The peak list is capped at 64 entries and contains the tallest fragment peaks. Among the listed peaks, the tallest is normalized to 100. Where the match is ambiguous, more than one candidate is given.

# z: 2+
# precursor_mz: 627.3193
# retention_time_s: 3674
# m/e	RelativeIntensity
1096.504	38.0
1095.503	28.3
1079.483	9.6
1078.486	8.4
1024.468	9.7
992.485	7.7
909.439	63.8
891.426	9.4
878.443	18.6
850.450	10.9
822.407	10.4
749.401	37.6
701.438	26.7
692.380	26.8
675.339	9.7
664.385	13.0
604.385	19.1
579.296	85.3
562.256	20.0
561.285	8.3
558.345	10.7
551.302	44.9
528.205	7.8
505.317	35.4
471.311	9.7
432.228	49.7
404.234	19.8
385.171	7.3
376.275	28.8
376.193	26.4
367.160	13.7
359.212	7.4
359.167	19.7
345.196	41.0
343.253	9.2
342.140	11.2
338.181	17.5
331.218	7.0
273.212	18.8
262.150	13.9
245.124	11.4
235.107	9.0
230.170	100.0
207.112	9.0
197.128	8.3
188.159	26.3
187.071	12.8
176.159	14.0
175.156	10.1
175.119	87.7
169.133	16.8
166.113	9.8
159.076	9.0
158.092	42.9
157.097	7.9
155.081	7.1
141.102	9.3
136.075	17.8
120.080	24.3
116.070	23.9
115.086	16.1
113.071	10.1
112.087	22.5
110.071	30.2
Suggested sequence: (tmt)-DSFIGENSR
Certainty: 99%
Other possibilities: none
PTMs: a TMT 6/10/11-plex tag on the N-terminus; Elemental formula: C50[13C]4H85N14[15N]O19; Calculated mass: 1252.6251 Da; Bonds covered: 8 of 8; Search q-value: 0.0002; Neutral mass: 1252.624 Da; Residues whose order the peaks leave open: none
Peak assignments:
mz,ion
175.119,y(1)
262.150,y(2)
376.193,y(3)
562.256,y(5)
675.339,y(6)
822.407,y(7)
909.439,y(8)
345.196,b(1)
432.228,b(2)
579.296,b(3)
692.380,b(4)
749.401,b(5)
878.443,b(6)
992.485,b(7)
158.092,y(1)-NH3
245.124,y(2)-NH3
359.167,y(3)-NH3
891.426,y(8)-H2O
561.285,b(3)-H2O
404.234,a(2)
551.302,a(3)
664.385,a(4)
850.450,a(6)
159.076,internal GE-CO
187.071,internal GE
207.112,internal SF-CO
235.107,internal SF
112.087,imm(R-NH3)
120.080,imm(F)
230.170,whole tag

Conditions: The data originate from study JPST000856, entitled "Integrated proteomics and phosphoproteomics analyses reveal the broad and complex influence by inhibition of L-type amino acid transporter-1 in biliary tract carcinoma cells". The specimen is from Homo sapiens. Conditions of this sample: strain: KKU-213; material: biliary tract cancer cells; extract: whole proteome. The enzyme used for digestion was trypsin. Acquisition instrument: Q Exactive.